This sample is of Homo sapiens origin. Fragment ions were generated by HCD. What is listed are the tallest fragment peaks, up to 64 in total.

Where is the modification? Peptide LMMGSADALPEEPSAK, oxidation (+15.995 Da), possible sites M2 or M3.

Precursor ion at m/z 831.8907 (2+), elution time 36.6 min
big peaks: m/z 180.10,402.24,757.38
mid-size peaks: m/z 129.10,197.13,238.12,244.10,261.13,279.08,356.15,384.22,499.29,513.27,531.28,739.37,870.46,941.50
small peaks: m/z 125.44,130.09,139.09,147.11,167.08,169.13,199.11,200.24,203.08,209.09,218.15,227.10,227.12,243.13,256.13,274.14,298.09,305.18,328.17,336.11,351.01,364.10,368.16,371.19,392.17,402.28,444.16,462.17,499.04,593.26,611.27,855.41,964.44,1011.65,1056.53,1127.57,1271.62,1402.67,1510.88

The signal assigned to b2 at 261.13 and y14 at 1402.67 is compatible with M2 and not with M3. So it is M2: LM(ox)MGSADALPEEPSAK.

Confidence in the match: confident
Peak identities: 147.11: y1 | 218.15: y2 | 305.18: y3 | 402.24: y4 | 531.28: y5 | 757.38: y7 | 870.46: y8 | 941.50: y9 | 1056.53: y10 | 1127.57: y11 | 1271.62: y13 | 1402.67: y14 | 261.13: b2 | 392.17: b3 | 129.10: y1-H2O | 130.09: y1-NH3 | 384.22: y4-H2O | 513.27: y5-H2O | 739.37: y7-H2O | 197.13: b2-CH4SO | 328.17: b3-CH4SO | 199.11: int(PE-CO) | 209.09: int(PE-H2O) | 227.10: int(PE) | 238.12: int(PSA-H2O) | 256.13: int(PSA) | 279.08: int(M(ox)M) | 336.11: int(M(ox)MG) | 356.15: int(PEE) | 371.19: int(ADAL) | 611.27: int(PEEPSA)